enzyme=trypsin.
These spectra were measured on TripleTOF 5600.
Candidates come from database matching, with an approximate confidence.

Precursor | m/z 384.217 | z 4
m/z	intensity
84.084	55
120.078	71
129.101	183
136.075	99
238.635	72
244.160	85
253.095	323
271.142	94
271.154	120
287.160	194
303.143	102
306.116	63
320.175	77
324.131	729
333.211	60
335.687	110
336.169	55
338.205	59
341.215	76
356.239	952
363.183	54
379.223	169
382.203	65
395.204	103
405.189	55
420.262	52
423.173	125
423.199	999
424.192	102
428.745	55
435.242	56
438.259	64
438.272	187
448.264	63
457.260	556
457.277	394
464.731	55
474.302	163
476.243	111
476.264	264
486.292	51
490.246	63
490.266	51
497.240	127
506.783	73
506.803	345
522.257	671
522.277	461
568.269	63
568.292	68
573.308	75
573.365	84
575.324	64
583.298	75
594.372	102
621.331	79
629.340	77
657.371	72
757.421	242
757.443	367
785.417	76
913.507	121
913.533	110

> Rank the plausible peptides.
* DHAVVVGVYRPPPK - 99%

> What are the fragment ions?
y3 = 341.215, y4 = 438.272, y5 = 594.372, y6 = 757.443, y6++ = 379.223, y8 = 913.533, y8++ = 457.260, y9++ = 506.803, y9+++ = 338.205, b2 = 253.095, b3 = 324.131, b4 = 423.199, b5 = 522.257, b6 = 621.331, y1-H2O = 129.101, y4-H2O = 420.262, b3-H2O = 306.116, b4-H2O = 405.189, a4 = 395.204, YR internal = 320.175, RPPP internal = 448.264, GVYR internal = 476.264, imm(Y) = 136.075

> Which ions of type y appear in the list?
y3, y4, y5, y6, y8 and y9.

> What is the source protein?
rRNA 2'-O-methyltransferase fibrillarin (FBL, P22087), residues 305 to 318.